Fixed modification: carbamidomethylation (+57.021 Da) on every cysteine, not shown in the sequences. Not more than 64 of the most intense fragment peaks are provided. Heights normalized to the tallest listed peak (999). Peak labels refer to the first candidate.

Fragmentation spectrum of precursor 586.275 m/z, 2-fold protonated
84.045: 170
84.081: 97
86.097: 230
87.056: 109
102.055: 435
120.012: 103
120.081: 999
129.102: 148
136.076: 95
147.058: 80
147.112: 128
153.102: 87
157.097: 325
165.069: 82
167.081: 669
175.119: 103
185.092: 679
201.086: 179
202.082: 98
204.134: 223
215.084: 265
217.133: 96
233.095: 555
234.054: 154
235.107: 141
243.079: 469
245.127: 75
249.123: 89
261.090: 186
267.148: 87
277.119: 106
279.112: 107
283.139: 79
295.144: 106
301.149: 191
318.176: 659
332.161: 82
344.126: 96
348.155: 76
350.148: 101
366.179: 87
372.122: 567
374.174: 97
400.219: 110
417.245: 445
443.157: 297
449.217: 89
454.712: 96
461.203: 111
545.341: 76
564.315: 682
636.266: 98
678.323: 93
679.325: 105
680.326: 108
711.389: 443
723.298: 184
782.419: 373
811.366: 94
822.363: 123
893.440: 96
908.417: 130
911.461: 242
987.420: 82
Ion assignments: 147.112 [y1 +K], 204.134 [y2 +G], 318.176 [y3 +N], 417.245 [y4 +V], 564.315 [y5 +F], 782.419 [y7 +AF], 911.461 [y8 +E], 261.090 [b2 +EM], 129.102 [y1-H2O], 301.149 [y3-NH3], 400.219 [y4-NH3], 243.079 [b2-H2O], 372.122 [b3-H2O], 443.157 [b4-H2O], 102.055 [a1], 233.095 [a2], 201.086 [int(EA)], 267.148 [int(FF-CO)], 295.144 [int(FF)], 348.155 [int(EAF)], 366.179 [int(AFF)], 84.045 [imm(E-H2O)], 84.081 [imm(K-NH3)], 87.056 [imm(N)], 120.081 [imm(F)]
Proposed peptide: EMEAFFVNGK (confidence 99%)
Mods: none
Molecular formula: C53H78N12O16S
Calculated monoisotopic mass: 1170.5379 Da
Explained intensity: 56%
Bonds covered: 7 of 9
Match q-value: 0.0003
From protein: Organic solvent tolerance-like N-terminal domain-containing protein (PBR_2814, D8DZV3)
Species: Segatella baroniae
Order not fixed by the main ion series: E1-M2, A4-F5

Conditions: This sample is of Segatella baroniae B14 origin. Sample conditions: strain: B14; material: cells; medium: M2-B. Enzyme: trypsin. Instrument and fragmentation method: Q Exactive HF, HCD.